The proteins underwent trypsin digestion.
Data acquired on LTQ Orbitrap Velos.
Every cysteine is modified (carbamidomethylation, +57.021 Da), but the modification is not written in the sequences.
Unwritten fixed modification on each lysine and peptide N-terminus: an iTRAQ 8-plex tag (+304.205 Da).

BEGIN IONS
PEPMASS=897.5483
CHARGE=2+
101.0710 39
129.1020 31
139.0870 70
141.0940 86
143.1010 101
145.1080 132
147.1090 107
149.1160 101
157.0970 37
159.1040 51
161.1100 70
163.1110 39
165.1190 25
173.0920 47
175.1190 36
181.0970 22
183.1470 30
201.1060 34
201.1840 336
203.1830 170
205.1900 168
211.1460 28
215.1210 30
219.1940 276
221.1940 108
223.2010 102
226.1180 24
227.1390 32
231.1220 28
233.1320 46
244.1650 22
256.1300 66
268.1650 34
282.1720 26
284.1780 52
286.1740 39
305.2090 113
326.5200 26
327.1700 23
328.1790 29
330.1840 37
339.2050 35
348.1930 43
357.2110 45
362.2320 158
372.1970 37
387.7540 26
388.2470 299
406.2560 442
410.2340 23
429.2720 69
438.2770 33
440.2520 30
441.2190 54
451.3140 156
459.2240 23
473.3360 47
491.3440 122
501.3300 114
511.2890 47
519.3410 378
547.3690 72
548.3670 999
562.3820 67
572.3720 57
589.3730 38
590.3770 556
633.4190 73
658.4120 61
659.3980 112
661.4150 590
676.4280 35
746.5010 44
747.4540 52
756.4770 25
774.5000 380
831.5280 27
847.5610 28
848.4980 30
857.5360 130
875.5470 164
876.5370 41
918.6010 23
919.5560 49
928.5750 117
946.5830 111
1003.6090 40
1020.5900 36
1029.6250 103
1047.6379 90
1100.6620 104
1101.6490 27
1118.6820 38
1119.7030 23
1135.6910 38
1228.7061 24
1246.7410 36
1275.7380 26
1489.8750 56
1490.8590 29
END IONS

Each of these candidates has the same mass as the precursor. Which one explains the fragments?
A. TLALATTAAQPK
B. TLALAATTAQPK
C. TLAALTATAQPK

C. Matched b and y ions: 15 for A, 15 for B and 18 for C.

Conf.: 99%
Assignments: 101.0710 -> Imm-Q, 173.0920 -> TA internal, 226.1180 -> QP internal, 268.1650 -> ALT-H2O internal, 286.1740 -> ALT internal, 305.2090 -> cleaved tag, 357.2110 -> AALT internal, 406.2560 -> b1+, 451.3140 -> y1+, 491.3440 -> a2+, 501.3300 -> b2-H2O+, 519.3410 -> b2+, 548.3670 -> y2+, 562.3820 -> a3+, 572.3720 -> b3-H2O+, 590.3770 -> b3+, 633.4190 -> a4+, 658.4120 -> y3-H2O+, 659.3980 -> y3-NH3+, 661.4150 -> b4+, 676.4280 -> y3+, 746.5010 -> a5+, 747.4540 -> y4+, 756.4770 -> b5-H2O+, 774.5000 -> b5+, 848.4980 -> y5+, 857.5360 -> b6-H2O+, 875.5470 -> b6+, 919.5560 -> y6+, 928.5750 -> b7-H2O+, 946.5830 -> b7+, 1020.5900 -> y7+, 1029.6250 -> b8-H2O+, 1047.6379 -> b8+, 1100.6620 -> b9-H2O+, 1118.6820 -> b9+, 1228.7061 -> b10-H2O+, 1246.7410 -> b10+, 1275.7380 -> y10+